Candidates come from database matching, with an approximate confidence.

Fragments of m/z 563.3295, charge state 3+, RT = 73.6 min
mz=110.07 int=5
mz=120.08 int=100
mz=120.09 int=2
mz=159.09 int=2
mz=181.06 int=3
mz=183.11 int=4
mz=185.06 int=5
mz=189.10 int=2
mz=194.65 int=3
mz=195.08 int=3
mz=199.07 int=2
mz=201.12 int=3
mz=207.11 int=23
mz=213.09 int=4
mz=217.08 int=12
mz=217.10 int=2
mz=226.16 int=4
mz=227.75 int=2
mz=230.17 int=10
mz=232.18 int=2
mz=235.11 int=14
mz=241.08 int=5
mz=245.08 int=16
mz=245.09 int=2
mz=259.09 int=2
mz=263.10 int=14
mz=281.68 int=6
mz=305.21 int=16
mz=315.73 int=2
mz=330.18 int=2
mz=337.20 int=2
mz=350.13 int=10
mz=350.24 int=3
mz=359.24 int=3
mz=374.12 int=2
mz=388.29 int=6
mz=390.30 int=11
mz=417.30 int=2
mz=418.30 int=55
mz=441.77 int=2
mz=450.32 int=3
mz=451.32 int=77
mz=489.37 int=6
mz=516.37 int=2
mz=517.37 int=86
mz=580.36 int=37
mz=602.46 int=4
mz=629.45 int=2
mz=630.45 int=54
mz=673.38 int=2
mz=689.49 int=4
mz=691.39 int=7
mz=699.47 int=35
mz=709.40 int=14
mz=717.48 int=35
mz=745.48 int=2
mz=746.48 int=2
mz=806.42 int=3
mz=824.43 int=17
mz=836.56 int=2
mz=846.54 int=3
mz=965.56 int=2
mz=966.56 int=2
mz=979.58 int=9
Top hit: [TMTpro]-LVLSFDEEK[TMTpro]
Confidence: 0.99
Cleavages seen: 8 of 8
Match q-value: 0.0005
Protein: Nucleolar protein 12 (NOL12, Q9UGY1)
Location: 18-26
Species: Homo sapiens
Assignments:
120.08	immonium F
183.11	int. LS-18
201.12	int. LS
207.11	int. SF-28
217.08	int. DE-28
217.10	int. SF-18
226.16	y1(2+)
235.11	int. SF
241.08	int. EE-18
245.08	int. DE
259.09	int. EE
263.10	int. FD
281.68	y2-18(2+)
305.21	intact tag
350.13	int. SFD
374.12	int. DEE
390.30	a1
418.30	b1
451.32	y1
489.37	a2
517.37	b2
580.36	y2
602.46	a3
630.45	b3
689.49	a4
691.39	y3-18
699.47	b4-18
709.40	y3
717.48	b4
806.42	y4-18
824.43	y4
846.54	b5-18
979.58	b6

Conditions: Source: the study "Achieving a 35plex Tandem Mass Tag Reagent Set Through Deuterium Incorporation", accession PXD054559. The sample was obtained from Homo sapiens. Sample conditions: material: cells. Protease used: trypsin. Fragmentation used: HCD.